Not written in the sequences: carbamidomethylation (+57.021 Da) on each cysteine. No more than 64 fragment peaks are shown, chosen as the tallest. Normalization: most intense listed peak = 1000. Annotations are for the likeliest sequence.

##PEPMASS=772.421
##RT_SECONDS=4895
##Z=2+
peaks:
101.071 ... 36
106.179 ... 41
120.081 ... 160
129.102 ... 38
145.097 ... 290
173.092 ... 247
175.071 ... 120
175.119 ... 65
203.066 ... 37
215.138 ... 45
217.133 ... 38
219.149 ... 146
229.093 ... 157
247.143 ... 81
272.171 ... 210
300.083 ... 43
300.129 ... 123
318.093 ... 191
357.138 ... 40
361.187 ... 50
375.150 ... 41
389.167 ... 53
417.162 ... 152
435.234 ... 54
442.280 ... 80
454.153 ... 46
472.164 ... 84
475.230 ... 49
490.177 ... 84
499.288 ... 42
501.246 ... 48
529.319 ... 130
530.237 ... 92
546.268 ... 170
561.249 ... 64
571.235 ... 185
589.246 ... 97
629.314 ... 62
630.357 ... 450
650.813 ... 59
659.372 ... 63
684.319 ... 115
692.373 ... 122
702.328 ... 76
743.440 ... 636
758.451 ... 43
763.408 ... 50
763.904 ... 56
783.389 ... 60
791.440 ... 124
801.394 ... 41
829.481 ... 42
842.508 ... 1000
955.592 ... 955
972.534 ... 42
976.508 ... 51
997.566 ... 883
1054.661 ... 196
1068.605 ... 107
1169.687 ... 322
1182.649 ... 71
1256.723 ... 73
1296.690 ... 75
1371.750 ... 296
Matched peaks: y1 = 175.119; y2 = 272.171; y4 = 442.280; y6 = 630.357; y7 = 743.440; y8 = 842.508; y9 = 955.592; y10 = 1054.661; y11 = 1169.687; y12 = 1256.723; y13 = 1371.750; b2 = 173.092; b4 = 375.150; b5 = 490.177; b6 = 589.246; b7 = 702.328; b8 = 801.394; b4-H2O = 357.138; b5-H2O = 472.164; b6-H2O = 571.235; b7-H2O = 684.319; b8-H2O = 783.389; a2 = 145.097; a6 = 561.249; precursor-H2O^2 = 763.408; precursor-NH3^2 = 763.904; internal-N[Deamidated]S-CO = 175.071; internal-N[Deamidated]S = 203.066; internal-IT = 215.138; internal-N[Deamidated]SD-H2O = 300.083; internal-N[Deamidated]SD = 318.093; internal-N[Deamidated]SDV = 417.162
Candidates, best first:
* TAN[Deamidated]SDVIVITSGIPR - high
Molecular formula: C66H114N18O24; Bond coverage: 11 of 14; Organism: Bacteroides intestinalis; Order not fixed by the main ion series: T1-A2, T10-S11, G12-I13

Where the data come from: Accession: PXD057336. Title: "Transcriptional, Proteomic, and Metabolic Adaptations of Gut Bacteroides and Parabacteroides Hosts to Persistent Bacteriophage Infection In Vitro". Protease used: trypsin. Instrument used: Orbitrap Exploris 480. Fragmentation used: HCD.